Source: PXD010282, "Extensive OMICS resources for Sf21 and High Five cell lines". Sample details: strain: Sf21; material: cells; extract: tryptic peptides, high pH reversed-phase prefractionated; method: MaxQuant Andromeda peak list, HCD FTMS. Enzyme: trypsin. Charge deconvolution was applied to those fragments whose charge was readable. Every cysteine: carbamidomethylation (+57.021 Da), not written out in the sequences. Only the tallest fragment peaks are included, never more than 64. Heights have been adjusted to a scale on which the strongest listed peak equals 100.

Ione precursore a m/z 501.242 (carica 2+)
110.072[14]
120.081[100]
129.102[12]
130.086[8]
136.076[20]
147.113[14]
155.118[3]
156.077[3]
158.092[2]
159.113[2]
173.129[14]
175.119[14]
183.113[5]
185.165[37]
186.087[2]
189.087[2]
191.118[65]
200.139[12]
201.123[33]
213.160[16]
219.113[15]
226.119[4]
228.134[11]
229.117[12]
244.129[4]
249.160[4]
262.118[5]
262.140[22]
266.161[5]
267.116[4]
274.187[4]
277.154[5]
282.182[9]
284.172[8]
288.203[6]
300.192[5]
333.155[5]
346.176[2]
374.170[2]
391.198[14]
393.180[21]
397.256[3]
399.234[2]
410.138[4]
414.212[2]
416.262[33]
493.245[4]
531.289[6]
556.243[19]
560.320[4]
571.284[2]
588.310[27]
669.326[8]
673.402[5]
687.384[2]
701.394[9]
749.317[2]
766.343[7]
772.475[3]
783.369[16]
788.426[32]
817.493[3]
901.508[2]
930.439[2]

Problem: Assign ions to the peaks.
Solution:
- 147.113: y(1) +K
- 262.140: y(2) +D
- 393.180: y(3) +M
- 556.243: y(4) +Y
- 669.326: y(5) +L
- 783.369: y(6) +N
- 930.439: y(7) +F
- 219.113: b(2) +AF
- 333.155: b(3) +N
- 129.102: y(1)-H2O
- 130.086: y(1)-NH3
- 244.129: y(2)-H2O
- 766.343: y(6)-NH3
- 191.118: a(2)
- 200.139: internal NL-CO
- 228.134: internal NL
- 249.160: internal LY-CO
- 262.118: internal FN
- 277.154: internal LY
- 391.198: internal NLY
- 410.138: internal YMD
- 120.081: immonium F
- 136.076: immonium Y

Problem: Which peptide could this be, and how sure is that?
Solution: AFNLYMDK [very high, 99%]

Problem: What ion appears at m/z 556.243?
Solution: m/z 556.243 is due to y(4), that is, the last 4 residues (YMDK), charge 1+.

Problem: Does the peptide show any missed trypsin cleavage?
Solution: None present.